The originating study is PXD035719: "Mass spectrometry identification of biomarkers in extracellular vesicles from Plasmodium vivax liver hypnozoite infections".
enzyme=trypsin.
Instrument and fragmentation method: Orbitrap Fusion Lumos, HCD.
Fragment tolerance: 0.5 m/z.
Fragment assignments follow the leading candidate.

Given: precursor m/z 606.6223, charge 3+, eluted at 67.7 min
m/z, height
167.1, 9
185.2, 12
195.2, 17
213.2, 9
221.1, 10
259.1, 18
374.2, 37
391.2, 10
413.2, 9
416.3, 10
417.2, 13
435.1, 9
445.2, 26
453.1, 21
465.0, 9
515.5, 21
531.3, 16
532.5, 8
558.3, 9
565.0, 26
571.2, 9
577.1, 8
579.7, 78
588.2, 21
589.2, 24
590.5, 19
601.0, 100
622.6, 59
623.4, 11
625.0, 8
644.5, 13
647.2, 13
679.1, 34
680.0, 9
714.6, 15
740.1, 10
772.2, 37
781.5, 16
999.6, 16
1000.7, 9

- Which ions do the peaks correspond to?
  259.1  b2-NH3
374.2  b3-NH3
391.2  b3
416.3  y3
445.2  b4-NH3
453.1  y11^3
465.0  y7^2
515.5  y8^2
531.3  y4
558.3  b5-NH3 or y14-H2O^3
565.0  y9^2
588.2  b10^2
601.0  parent-H2O^3
622.6  y10^2
644.5  y5 or b11^2
679.1  y11^2
714.6  y12^2
772.2  y13^2
781.5  y6

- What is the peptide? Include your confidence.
  QM[Oxidation]DAIDVTM[Oxidation]HLDQLR
Estimated probability: 0.99

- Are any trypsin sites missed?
  Missed cleavages: none.

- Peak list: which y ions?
  y3, y4, y6, y7, y8, y9, y10, y11, y12 and y13.

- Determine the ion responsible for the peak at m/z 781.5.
  m/z 781.5 is identified as y6, representing the last 6 residues (HLDQLR), charge 1+.